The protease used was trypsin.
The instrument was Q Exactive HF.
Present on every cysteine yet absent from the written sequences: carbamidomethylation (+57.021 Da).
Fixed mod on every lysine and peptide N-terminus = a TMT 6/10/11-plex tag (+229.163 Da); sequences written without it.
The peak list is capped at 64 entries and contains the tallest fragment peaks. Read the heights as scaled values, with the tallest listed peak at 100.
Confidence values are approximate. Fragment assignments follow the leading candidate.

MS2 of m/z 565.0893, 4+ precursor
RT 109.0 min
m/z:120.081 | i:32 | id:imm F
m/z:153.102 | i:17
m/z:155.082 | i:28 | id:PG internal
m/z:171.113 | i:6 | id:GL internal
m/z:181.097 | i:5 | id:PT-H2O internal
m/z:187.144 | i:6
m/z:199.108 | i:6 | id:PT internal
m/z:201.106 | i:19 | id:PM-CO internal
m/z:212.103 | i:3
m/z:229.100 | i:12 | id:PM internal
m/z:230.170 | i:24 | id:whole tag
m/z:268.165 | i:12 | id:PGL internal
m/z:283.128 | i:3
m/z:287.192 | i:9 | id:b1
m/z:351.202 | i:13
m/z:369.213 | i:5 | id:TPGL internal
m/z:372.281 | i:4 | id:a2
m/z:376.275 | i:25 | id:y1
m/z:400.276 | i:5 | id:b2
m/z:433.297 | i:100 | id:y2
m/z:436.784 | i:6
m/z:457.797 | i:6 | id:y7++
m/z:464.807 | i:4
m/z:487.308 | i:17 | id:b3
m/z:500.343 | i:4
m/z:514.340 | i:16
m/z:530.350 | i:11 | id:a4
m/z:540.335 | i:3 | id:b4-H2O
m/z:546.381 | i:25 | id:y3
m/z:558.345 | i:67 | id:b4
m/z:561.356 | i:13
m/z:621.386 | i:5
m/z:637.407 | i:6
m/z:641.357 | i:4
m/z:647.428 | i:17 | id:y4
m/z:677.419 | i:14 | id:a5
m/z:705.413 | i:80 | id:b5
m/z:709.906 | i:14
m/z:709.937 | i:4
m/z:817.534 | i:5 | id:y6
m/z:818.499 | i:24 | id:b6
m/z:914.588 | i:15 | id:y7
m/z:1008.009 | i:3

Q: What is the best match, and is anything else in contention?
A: GISAFLVPMPTPGLTLGK
ID confidence: 99%

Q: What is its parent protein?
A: Short-chain specific acyl-CoA dehydrogenase, mitochondrial (Acads, Q07417), residues 209 to 226.

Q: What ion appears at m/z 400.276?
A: Peak m/z 400.276 -> b2: the first 2 residues (GI), charge 1+.